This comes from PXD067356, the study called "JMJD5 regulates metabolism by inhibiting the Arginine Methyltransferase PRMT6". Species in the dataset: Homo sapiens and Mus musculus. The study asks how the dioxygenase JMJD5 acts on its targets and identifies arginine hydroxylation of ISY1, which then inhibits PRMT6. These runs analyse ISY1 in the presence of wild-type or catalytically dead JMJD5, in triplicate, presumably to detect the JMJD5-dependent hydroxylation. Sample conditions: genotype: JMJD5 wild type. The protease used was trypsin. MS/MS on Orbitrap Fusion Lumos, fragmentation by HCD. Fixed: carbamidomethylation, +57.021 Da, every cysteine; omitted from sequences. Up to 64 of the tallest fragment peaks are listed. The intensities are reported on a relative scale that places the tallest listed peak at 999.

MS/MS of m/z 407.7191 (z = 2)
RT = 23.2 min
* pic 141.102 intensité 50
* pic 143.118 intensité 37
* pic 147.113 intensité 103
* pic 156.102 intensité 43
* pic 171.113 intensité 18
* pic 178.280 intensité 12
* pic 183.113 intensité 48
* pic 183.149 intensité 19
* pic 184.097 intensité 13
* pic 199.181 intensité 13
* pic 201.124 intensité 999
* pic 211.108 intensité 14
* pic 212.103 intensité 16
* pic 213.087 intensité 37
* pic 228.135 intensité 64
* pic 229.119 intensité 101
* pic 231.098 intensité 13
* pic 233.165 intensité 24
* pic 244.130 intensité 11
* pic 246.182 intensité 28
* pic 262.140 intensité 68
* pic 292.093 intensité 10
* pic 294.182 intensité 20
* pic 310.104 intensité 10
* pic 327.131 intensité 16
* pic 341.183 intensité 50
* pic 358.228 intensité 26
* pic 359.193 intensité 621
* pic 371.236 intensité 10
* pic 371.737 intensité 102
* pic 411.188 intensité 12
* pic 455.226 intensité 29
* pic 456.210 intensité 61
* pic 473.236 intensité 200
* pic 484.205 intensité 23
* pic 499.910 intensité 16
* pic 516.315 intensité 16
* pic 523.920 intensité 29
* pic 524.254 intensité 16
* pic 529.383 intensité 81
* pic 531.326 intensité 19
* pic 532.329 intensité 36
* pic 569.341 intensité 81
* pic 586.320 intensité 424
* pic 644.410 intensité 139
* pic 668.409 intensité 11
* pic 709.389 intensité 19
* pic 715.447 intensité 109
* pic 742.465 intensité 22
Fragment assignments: a2 201.12, y3 359.19, y5 586.32, y4 473.24, y1 147.11, b2 229.12, y2 262.14, IN internal 228.14, y4-NH3 456.21, y3-H2O 341.18, PD internal 213.09, y4-H2O 455.23, NP internal 212.10, NPD internal 327.13, b2-H2O 211.11, y2-H2O 244.13
Top hit: DIINPDK (prob. 0.99)
Formula: C35H59N9O13
Monoisotopic mass: 813.4232 Da
Precursor error: +0.5 ppm
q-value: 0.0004
Measured neutral mass: 813.424 Da
Order taken from the database: D1-I2